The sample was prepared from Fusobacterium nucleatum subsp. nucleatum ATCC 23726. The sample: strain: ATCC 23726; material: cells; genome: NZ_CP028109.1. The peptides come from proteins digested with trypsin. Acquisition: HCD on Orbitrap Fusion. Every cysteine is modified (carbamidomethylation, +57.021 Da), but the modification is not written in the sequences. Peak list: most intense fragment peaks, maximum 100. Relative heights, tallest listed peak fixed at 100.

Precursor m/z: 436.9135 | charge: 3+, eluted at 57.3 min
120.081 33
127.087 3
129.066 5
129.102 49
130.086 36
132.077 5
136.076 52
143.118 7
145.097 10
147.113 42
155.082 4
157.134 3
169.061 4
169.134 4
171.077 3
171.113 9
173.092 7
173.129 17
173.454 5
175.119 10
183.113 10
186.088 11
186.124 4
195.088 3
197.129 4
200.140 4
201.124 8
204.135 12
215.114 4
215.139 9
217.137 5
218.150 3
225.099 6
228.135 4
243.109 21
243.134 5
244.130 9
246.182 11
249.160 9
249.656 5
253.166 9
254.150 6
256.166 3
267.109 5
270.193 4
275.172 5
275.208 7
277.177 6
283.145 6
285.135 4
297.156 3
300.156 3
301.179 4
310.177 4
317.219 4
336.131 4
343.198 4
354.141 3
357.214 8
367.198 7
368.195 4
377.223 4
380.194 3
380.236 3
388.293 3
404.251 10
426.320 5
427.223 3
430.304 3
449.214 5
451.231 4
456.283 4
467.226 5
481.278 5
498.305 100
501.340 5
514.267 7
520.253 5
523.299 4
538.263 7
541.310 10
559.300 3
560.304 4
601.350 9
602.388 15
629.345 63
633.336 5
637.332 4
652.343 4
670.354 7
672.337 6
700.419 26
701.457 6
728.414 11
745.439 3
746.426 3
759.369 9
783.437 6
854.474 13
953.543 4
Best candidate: IGGQVALEHSIGK
Estimated confidence: confident
Alternative assignments: none close
Modifications: none; Calculated monoisotopic mass: 1307.7197 Da; Mass error: -0.8 ppm; Matched intensity: 24%; Backbone bonds with an ion: 11 of 12; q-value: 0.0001; Protein: TonB-dependent receptor plug domain protein (HMPREF0397_1632, D5REJ7); Organism: Fusobacterium nucleatum; Order not fixed by the main ion series: I1-G2
Ion assignments:
129.102	y1-H2O
147.113	y1
130.086	y1-NH3
854.474	y8
204.135	y2
541.310	y5
404.251	y4
171.113	b2
670.354	y6
143.118	a2
783.437	y7
317.219	y3
186.124	y2-H2O
953.543	y9
652.343	y6-H2O
523.299	y5-H2O
200.140	a3
228.135	b3
Probable co-eluting peptide: LRIDMVK (2+), giving y2 246.182, b2 270.193, y3 377.223, b4 498.305, b5 629.345, b6 728.414